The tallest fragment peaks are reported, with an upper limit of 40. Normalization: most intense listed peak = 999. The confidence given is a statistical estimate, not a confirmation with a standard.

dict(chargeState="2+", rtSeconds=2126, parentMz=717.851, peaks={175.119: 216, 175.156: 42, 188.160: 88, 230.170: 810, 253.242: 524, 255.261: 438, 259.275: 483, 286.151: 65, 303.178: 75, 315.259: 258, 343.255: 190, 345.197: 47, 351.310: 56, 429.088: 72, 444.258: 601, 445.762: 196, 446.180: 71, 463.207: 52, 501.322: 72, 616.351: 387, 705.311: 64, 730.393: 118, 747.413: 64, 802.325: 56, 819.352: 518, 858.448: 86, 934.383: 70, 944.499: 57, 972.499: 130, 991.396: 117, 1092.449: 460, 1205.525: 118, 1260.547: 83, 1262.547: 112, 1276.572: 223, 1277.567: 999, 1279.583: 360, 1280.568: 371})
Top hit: (tmt)-ITGDNQNC(cam)QR [near certain, 99%]
Monoisotopic mass: 1433.6884 Da
Protein: Far upstream element-binding protein (MGAL_10B027877, A0A8B6FWW3)
Protein positions: 262-271
Observed mass: 1433.687 Da
Residues whose order the peaks leave open: none
Assigned peaks:
175.119 → y1+
303.178 → y2+
463.207 → y3+
705.311 → y5+
819.352 → y6+
934.383 → y7+
991.396 → y8+
1092.449 → y9+
343.255 → b1+
501.322 → b3+
616.351 → b4+
730.393 → b5+
858.448 → b6+
972.499 → b7+
286.151 → y2-NH3+
446.180 → y3-NH3+
802.325 → y6-NH3+
315.259 → a1+
944.499 → a7+
230.170 → whole tag

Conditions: Species of origin: Mytilus galloprovincialis. Sample conditions: run type: fraction series; material: gills; mixed conditions: control, solvent control (acetone) and TDCPP 10 µg/L at 7 and 28 days; extract: high pH reversed-phase peptide fraction; fraction: fraction 2. Digestion: trypsin. The data come from LTQ Orbitrap Elite.